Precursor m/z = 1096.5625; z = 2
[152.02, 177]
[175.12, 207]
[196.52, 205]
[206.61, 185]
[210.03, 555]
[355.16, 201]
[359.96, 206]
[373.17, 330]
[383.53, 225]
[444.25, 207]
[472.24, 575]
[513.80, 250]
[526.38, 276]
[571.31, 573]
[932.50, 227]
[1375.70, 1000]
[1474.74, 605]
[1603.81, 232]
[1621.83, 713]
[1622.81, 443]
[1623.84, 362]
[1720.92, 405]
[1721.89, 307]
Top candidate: DKEVVFVTTENDQGLASALR (confidence 90%)
Molecular formula: C94H154N26O34 | Calculated monoisotopic mass: 2191.1121 Da | Error: -0.7 ppm | Matched intensity: 60% | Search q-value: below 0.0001 | Protein match: Uncharacterized protein (LtaPh_1612200, A0A640KCQ4) | Position in protein: 1548-1567 | Precursor neutral mass: 2191.110 Da | Residues whose order the peaks leave open: D1-E3, T8-L19
Fragment annotation: {"175.12": "y1", "1375.70": "y13", "1474.74": "y14", "1621.83": "y15", "1720.92": "y16", "373.17": "b3", "472.24": "b4", "571.31": "b5", "1603.81": "y15-H2O", "355.16": "b3-H2O", "444.25": "a4"}

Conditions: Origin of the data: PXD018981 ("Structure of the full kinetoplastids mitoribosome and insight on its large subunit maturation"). The study covers Leishmania tarentolae and Trypanosoma cruzi cruzi. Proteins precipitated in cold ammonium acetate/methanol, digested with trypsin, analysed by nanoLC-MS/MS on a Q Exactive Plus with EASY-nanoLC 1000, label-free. Digest: trypsin.